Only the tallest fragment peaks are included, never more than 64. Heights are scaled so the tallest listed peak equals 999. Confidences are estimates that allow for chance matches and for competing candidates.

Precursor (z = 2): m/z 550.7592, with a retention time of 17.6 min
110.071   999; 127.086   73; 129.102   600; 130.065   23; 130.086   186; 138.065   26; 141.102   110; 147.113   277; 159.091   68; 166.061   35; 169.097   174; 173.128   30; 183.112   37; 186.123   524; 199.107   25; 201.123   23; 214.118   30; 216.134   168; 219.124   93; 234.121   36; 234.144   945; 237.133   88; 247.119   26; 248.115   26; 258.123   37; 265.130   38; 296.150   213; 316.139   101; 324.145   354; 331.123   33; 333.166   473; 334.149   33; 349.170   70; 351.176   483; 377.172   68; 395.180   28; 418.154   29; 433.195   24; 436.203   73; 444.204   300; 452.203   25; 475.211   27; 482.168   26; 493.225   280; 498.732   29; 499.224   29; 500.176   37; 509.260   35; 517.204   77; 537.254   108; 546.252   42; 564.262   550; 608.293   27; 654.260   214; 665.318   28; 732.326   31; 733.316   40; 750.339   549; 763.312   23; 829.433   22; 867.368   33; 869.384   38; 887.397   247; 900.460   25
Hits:
- NVHWAGSDSK [near certain, 99%]
Modified residues: none | Elemental formula: C47H69N15O16 | Calculated monoisotopic mass: 1099.5047 Da | Precursor mass error: -0.7 ppm | Matched intensity: 80% | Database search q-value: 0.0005 | Neutral mass: 1099.504 Da | Order not fixed by the main ion series: N1-V2
Fragment assignments: 147.113 y1 +K, 234.144 y2 +S, 349.170 y3 +D, 436.203 y4 +S, 493.225 y5 +G, 247.119 y5++, 564.262 y6 +A, 750.339 y7 +W, 887.397 y8 +H, 444.204 y8++, 214.118 b2 +NV, 351.176 b3 +H, 537.254 b4 +W, 608.293 b5 +A, 665.318 b6 +G, 867.368 b8 +SD, 129.102 y1-H2O, 130.086 y1-NH3, 216.134 y2-H2O, 475.211 y5-H2O, 546.252 y6-H2O, 732.326 y7-H2O, 733.316 y7-NH3, 869.384 y8-H2O, 334.149 b3-NH3, 186.123 a2, 509.260 a4, 237.133 int(VH), 258.123 int(WA), 296.150 int(HW-CO), 324.145 int(HW), 331.123 int(AGSD), 395.180 int(HWA), 452.203 int(HWAG), 110.071 imm(H), 159.091 imm(W)

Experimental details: Protease: trypsin. The instrument in this experiment was Q Exactive.